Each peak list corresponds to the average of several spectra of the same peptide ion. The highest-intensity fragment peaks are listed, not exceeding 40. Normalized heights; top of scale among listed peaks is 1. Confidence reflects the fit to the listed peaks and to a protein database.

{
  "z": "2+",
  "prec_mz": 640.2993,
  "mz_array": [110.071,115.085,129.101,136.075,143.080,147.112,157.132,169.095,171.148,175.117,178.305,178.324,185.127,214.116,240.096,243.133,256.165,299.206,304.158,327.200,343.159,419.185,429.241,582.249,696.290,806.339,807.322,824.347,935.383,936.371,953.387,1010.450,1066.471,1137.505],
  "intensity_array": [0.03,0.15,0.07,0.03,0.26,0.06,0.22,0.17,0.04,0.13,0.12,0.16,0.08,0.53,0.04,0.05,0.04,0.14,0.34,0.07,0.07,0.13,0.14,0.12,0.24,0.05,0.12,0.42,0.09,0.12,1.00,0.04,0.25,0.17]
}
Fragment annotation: 175.12 y1 | 304.16 y2 | 419.19 y3 | 582.25 y4 | 696.29 y5 | 824.35 y6 | 953.39 y7 | 1066.47 y8 | 1137.51 y9 | 143.08 b2 | 214.12 b3 | 327.20 b4 | 806.34 y6-18 | 807.32 y6-17 | 935.38 y7-18 | 115.09 a2 | 299.21 a4 | 157.13 int. AI-28 | 185.13 int. AI | 243.13 int. IE | 256.17 int. AAI | 136.08 imm Y
Ranking:
#1 AAAIEQNYDER (99%)
Modifications: none | Chemical formula: C53H82N16O21 | Intensity explained: 81% | Backbone bonds with an ion: 9 of 10 | Taxon: Escherichia coli | Stretches of unproven order: none

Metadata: The sample was obtained from Escherichia coli. Fragmentation used: HCD.